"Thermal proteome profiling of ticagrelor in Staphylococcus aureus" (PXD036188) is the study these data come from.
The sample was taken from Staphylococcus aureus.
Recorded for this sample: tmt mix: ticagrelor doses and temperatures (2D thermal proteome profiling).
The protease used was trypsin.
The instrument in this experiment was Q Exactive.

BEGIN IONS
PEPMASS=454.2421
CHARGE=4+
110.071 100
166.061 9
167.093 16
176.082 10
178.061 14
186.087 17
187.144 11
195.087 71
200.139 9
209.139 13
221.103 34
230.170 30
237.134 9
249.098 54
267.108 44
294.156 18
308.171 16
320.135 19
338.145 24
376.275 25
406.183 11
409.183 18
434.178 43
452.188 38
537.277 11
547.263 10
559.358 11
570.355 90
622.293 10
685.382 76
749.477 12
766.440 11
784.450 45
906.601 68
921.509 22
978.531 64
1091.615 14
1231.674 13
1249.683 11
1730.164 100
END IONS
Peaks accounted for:
376.275 y1 +K[TMT6plex]
570.355 y3 +HG
685.382 y4 +D
784.450 y5 +V
921.509 y6 +H
978.531 y7 +G
1091.615 y8 +I
1249.683 y10 +GT
267.108 b2 +EH
338.145 b3 +A
452.188 b4 +N
622.293 b6 +IG
766.440 y5-H2O
1231.674 y10-H2O
249.098 b2-H2O
320.135 b3-H2O
434.178 b4-H2O
547.263 b5-H2O
167.093 int(GH-CO)
186.087 int(AN)
195.087 int(GH)
209.139 int(HV-CO)
237.134 int(HV)
294.156 int(GHV)
308.171 int(IGH)
409.183 int(GHVD)
110.071 immonium H
230.170 intact tag
Proposed peptides:
#1 EHANIGTIGHVDHGK[TMT6plex] [99%]
Mods: a TMT 6/10/11-plex tag on K15
Formula: C75[13C]4H125N24[15N]O24
Calculated mass: 1812.9434 Da
Precursor error: -2.3 ppm
Intensity explained: 75%
Bonds covered: 12 of 14
Species: Staphylococcus aureus
Neutral mass: 1812.939 Da
Residues whose order the peaks leave open: E1-H2, H13-G14